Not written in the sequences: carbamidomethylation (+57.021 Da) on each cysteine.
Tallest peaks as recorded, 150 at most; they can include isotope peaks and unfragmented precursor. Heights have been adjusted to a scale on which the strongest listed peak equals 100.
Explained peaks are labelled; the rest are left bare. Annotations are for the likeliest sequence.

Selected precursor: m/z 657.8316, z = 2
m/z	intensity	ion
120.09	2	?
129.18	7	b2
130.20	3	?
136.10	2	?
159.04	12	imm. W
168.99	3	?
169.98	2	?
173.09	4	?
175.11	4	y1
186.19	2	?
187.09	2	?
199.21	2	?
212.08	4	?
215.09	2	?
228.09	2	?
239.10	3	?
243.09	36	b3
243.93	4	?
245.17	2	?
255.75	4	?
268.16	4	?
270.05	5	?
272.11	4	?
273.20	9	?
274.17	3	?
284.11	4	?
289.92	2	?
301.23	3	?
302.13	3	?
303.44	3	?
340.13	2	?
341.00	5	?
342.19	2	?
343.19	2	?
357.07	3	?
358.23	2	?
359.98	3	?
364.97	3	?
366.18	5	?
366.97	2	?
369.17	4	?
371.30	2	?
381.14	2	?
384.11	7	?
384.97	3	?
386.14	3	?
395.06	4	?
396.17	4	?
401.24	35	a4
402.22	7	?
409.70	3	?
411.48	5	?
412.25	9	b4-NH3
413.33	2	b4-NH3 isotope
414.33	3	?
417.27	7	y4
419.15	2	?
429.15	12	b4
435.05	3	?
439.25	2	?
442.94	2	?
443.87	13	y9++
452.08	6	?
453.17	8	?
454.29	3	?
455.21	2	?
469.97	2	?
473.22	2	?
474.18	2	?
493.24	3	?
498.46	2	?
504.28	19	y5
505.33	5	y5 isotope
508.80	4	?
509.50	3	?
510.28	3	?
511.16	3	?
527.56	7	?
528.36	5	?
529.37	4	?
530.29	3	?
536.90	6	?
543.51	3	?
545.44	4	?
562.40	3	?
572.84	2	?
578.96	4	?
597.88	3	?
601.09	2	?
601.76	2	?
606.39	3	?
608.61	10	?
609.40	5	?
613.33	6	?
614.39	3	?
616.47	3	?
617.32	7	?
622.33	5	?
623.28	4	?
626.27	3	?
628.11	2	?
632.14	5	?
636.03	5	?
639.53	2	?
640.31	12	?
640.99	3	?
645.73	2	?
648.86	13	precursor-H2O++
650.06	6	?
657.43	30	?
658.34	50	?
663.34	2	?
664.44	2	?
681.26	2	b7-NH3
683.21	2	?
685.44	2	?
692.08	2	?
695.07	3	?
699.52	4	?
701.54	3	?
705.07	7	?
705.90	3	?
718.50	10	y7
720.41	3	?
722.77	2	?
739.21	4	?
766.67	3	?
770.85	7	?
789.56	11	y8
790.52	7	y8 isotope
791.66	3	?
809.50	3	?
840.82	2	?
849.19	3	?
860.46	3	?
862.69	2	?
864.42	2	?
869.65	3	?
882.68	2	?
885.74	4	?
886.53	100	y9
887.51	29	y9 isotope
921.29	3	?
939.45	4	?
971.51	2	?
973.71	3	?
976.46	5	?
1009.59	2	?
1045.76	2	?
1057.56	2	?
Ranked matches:
#1 AGNWPATLSGGQR (secure, 99%)
Chemical formula: C56H87N19O18 | Calculated mass: 1313.6476 Da | Precursor error: +0.8 ppm | Matched intensity: 38% | Cleavages seen: 8 of 12 | Order taken from the database: A1-G2, T7-L8, G10-Q12

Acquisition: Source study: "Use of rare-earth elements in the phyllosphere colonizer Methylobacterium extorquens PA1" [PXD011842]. The sample material stems from Methylorubrum extorquens PA1. Experimental condition: strain: PA1; material: bacterial cells; setting: in planta (Arabidopsis thaliana phyllosphere). Digestion of the proteins employed trypsin. Instrument and fragmentation method: Orbitrap Fusion, HCD. Fragment tolerance: 0.5 m/z.